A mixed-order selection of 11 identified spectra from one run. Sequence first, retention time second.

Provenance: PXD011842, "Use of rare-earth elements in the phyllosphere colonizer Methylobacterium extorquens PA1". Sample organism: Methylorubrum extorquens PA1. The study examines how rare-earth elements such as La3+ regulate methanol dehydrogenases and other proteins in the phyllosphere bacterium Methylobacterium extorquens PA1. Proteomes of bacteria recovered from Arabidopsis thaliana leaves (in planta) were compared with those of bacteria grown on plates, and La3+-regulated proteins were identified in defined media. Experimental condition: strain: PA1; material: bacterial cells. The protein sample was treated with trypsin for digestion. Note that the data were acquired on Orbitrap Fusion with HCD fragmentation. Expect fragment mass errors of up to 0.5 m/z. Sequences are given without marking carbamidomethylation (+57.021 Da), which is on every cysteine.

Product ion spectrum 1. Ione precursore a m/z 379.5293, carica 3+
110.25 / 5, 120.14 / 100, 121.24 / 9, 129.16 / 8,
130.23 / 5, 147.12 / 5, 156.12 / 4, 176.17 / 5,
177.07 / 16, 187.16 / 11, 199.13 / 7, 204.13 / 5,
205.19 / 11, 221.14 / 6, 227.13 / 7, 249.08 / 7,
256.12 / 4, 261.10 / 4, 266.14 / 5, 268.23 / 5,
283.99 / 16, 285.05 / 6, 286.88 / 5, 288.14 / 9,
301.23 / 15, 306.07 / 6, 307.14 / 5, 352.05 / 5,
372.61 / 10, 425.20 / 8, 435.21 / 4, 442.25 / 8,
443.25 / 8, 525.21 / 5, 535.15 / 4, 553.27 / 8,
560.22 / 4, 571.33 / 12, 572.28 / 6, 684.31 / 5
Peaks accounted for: 147.12 is y1 +K | 442.25 is y4 +GTH | 571.33 is y5 +E | 684.31 is y6 +I | 205.19 is b2 +FG | 352.05 is b3 +F | 266.14 is y2-H2O | 187.16 is b2-H2O | 435.21 is b4-H2O | 177.07 is a2 | 283.99 is y2 or b5²⁺ | 120.14 is imm. F | 572.28 is y5+i
First choice: FGFTIEGTHK
Certainty: very high, 99%
Retention time: 42.5 min

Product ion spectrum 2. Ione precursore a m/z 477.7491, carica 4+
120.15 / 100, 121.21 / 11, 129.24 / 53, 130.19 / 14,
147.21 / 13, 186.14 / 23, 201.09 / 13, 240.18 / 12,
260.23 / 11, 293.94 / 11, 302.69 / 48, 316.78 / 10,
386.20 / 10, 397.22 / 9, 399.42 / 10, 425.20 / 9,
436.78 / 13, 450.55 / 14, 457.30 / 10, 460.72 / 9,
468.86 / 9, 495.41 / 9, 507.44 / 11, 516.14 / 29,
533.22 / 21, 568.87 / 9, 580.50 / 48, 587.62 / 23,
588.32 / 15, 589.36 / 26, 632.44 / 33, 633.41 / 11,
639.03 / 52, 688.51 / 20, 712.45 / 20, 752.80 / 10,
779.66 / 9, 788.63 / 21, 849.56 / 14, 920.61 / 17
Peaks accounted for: 147.21 is y1 +K | 260.23 is y2 +L | 397.22 is y3 +H | 712.45 is y5 +EW | 849.56 is y6 +H | 920.61 is y7 +A | 589.36 is y9²⁺ +EQ | 639.03 is y10²⁺ +V | 688.51 is y11²⁺ +V | 788.63 is y13²⁺ +AE | 568.87 is y14³⁺ +K | 533.22 is b5 | 632.44 is b6 +V | 316.78 is b6²⁺ | 129.24 is y1-H2O | 580.50 is y9-H2O²⁺ | 779.66 is y13-H2O²⁺ | 120.15 is imm. F | 633.41 is b6+i
First choice: FGKAEVVEQAHEWHLK
Certainty: very high, 99%
Retention time: 42.3 min

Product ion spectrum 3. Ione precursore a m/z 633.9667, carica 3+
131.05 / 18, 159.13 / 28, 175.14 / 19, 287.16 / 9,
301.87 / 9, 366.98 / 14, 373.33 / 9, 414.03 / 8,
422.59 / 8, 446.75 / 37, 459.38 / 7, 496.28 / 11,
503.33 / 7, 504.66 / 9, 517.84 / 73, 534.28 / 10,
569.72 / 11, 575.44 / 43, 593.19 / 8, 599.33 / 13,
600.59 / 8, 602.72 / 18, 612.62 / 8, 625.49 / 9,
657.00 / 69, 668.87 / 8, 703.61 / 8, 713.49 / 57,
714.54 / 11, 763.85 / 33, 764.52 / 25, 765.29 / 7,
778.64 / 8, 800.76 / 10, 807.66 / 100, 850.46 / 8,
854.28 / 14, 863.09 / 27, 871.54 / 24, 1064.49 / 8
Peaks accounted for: 175.14 is y1 +R | 534.28 is y4 +PFD | 517.84 is y9²⁺ | 575.44 is y10²⁺ +D | 657.00 is y11²⁺ +Y | 713.49 is y12²⁺ +L | 763.85 is y13²⁺ +T | 807.66 is y14²⁺ +S | 871.54 is y15²⁺ +Q | 159.13 is b2 +SA | 287.16 is b3 +Q | 131.05 is a2
First choice: SAQSTLYDGRTGEPFDR
Certainty: very high, 99%
Retention time: 42.0 min

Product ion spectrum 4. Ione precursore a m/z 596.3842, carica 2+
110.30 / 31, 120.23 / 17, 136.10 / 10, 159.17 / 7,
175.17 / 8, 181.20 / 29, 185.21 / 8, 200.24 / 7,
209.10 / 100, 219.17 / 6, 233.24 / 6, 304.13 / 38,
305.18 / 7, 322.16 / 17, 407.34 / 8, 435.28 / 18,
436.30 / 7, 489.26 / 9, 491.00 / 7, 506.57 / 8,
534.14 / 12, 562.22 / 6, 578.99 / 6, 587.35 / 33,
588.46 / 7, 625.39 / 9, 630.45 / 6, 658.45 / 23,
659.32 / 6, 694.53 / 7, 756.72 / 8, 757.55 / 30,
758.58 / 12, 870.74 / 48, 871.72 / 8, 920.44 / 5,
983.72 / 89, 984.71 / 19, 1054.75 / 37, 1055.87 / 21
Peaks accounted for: 175.17 is y1 +R | 658.45 is y6 | 757.55 is y7 +V | 870.74 is y8 +L | 983.72 is y9 +L | 1054.75 is y10 +A | 209.10 is b2 +HA | 322.16 is b3 +L | 435.28 is b4 +L | 304.13 is b3-H2O | 181.20 is a2 | 407.34 is a4 | 587.35 is p-H2O²⁺ | 436.30 is b4+i | 659.32 is y6+i | 758.58 is y7+i | 871.72 is y8+i | 984.71 is y9+i | 1055.87 is y10+i
First choice: HALLVSLLGIR
Certainty: very high, 99%
Retention time: 73.1 min

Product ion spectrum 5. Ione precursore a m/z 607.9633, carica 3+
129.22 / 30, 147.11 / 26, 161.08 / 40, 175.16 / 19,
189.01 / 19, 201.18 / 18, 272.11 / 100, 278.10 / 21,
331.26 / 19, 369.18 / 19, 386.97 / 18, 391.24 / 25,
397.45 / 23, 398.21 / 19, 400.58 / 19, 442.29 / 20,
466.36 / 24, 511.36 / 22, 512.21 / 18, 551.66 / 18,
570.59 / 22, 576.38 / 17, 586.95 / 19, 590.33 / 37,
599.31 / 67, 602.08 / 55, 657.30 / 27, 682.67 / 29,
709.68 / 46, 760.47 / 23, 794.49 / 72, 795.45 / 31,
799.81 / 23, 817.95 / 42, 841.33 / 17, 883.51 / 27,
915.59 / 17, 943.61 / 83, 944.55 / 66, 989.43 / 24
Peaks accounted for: 175.16 is y1 +R | 272.11 is y2 +P | 369.18 is y3 +P | 511.36 is y5 +AA | 794.49 is y8 +PAD | 466.36 is y9²⁺ +H | 551.66 is y11²⁺ +LG | 709.68 is y14²⁺ +SQT | 189.01 is b2 +TS | 161.08 is a2 | 795.45 is y8+i
First choice: TSDTSQTLGHPADAAPPR
Certainty: very high, 99%
Retention time: 26.1 min

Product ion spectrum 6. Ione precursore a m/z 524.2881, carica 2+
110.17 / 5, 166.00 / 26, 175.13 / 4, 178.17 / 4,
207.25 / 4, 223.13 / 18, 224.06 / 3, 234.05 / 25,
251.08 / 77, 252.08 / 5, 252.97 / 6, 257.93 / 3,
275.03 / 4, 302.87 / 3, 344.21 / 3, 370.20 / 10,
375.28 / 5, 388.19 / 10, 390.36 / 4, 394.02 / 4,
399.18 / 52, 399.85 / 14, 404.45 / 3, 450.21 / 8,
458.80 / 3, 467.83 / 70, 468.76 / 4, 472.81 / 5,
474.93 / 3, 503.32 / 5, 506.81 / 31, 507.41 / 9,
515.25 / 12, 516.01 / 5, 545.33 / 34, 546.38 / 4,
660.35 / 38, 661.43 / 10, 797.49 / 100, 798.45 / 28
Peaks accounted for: 175.13 is y1 +R | 375.28 is y3 +LS | 545.33 is y5 +GL | 660.35 is y6 +D | 797.49 is y7 +H | 399.18 is y7²⁺ | 467.83 is y8²⁺ +H | 251.08 is b2 +LH | 388.19 is b3 +H | 503.32 is b4 +D | 370.20 is b3-H2O | 223.13 is a2 | 515.25 is p-H2O²⁺ | 110.17 is imm. H | 546.38 is y5+i | 661.43 is y6+i | 798.45 is y7+i
First choice: LHHDGLLSR
Certainty: very high, 99%
Retention time: 13.1 min

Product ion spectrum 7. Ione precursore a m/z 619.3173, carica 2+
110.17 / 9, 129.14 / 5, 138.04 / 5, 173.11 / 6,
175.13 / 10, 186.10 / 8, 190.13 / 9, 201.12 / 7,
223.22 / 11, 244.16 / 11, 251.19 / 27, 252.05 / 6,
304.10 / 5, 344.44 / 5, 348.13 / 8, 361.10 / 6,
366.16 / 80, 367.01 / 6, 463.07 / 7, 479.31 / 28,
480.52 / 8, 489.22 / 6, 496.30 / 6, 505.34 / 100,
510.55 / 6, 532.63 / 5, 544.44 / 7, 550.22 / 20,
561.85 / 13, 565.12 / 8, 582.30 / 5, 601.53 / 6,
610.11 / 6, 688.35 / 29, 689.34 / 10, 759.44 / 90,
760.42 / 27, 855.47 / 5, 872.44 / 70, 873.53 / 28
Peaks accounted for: 175.13 is y1 +R | 304.10 is y2 +E | 361.10 is y3 +G | 489.22 is y4 +Q | 688.35 is y6 +AQ | 759.44 is y7 +A | 872.44 is y8 +L | 505.34 is y9²⁺ +H | 561.85 is y10²⁺ +L | 366.16 is b3 +DLH | 479.31 is b4 +L | 550.22 is b5 +A | 855.47 is y8-NH3 | 496.30 is y9-H2O²⁺ | 348.13 is b3-H2O | 201.12 is a2 | 110.17 is imm. H | 367.01 is b3+i | 689.34 is y6+i | 760.42 is y7+i | 873.53 is y8+i
First choice: DLHLAAQQGER
Certainty: very high, 99%
Retention time: 25.1 min

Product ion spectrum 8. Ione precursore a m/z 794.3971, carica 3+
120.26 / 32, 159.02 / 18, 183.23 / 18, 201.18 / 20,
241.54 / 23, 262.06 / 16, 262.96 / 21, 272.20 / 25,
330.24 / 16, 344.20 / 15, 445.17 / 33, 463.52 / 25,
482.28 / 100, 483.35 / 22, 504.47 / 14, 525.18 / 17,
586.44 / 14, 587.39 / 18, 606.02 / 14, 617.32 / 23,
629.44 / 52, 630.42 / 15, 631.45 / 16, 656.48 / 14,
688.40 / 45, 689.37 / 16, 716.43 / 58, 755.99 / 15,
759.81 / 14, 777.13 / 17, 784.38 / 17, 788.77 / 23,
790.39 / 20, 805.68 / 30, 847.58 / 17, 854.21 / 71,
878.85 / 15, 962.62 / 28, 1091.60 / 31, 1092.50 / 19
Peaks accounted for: 272.20 is y2 +PR | 482.28 is y4 +PL | 629.44 is y5 +F | 716.43 is y6 +S | 847.58 is y7 +M | 962.62 is y8 +D | 1091.60 is y9 +E | 344.20 is b3-H2O | 445.17 is b4-H2O | 120.26 is imm. F | 483.35 is y4+i | 630.42 is y5+i | 1092.50 is y9+i
First choice: FDVTVDQVSVTVEDMSFPLPR
Certainty: very high, 99%
Retention time: 105.7 min

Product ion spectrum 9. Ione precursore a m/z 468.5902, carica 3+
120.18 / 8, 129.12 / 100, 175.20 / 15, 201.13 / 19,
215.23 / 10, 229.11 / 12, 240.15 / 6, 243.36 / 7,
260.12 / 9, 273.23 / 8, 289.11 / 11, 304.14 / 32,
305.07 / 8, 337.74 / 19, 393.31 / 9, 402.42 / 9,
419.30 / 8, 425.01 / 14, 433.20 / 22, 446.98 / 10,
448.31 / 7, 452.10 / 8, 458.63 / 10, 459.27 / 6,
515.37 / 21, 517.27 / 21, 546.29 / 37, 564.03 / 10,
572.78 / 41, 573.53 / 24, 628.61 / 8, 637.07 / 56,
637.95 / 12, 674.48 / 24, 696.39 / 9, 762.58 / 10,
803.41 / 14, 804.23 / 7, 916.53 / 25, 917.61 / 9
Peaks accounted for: 175.20 is y1 +R | 304.14 is y2 +E | 433.20 is y3 +E | 546.29 is y4 +L | 674.48 is y5 +K | 337.74 is y5²⁺ | 803.41 is y6 +E | 402.42 is y6²⁺ | 916.53 is y7 +L | 458.63 is y7²⁺ | 515.37 is y8²⁺ +I | 572.78 is y9²⁺ +D | 637.07 is y10²⁺ +K | 425.01 is y10³⁺ | 260.12 is b2 +MK | 393.31 is y6-H2O²⁺ | 564.03 is y9-H2O²⁺ | 804.23 is y6+i | 917.61 is y7+i
First choice: MKDILEKLEER
Certainty: very high, 99%
Retention time: 44.1 min

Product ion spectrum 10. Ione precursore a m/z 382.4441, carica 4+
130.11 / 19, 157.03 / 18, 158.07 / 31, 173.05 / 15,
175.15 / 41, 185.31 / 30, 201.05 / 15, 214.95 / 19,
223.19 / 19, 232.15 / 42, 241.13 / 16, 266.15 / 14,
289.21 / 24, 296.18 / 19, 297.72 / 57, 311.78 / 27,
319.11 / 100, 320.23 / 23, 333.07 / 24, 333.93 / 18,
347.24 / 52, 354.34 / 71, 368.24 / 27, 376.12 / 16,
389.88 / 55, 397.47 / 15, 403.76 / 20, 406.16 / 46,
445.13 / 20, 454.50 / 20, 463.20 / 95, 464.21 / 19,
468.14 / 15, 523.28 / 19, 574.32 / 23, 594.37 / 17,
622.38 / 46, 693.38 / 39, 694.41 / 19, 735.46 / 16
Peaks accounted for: 175.15 is y1 +R | 232.15 is y2 +G | 319.11 is y3 +S | 406.16 is y4 +S | 463.20 is y5 +G | 266.15 is b2 +HK | 523.28 is b5 +AGE | 622.38 is b6 +V | 311.78 is b6²⁺ | 735.46 is b7 +I | 368.24 is b7²⁺ | 468.14 is b9²⁺ +AE | 158.07 is y1-NH3 | 376.12 is b4-H2O | 594.37 is a6 | 403.76 is b8²⁺ or b12³⁺ | 464.21 is y5+i
First choice: HKAGEVIAEEGSSGR
Certainty: very high, 99%
Retention time: 10.9 min

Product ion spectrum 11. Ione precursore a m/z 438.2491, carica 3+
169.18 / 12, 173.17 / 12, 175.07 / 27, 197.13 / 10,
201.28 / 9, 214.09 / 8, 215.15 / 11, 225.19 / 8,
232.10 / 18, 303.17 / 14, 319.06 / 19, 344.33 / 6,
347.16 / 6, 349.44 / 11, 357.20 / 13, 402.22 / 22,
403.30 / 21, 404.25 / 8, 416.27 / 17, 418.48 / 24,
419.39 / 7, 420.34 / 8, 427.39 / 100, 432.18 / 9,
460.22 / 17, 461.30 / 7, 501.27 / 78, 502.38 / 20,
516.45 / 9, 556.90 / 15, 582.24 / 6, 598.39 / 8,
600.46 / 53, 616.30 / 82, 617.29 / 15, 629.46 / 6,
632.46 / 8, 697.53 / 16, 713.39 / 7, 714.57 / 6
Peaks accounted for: 175.07 is y1 +R | 402.22 is y3 +NL | 600.46 is y5 +VV | 697.53 is y6 +P | 349.44 is y6²⁺ | 616.30 is b6 | 713.39 is b7 +P | 416.27 is a4 | 357.20 is b3 or b7²⁺ | 501.27 is y4 or b5 | 617.29 is b6+i
First choice: RLSSGDPVVNLR
Certainty: very high, 99%
Retention time: 33.7 min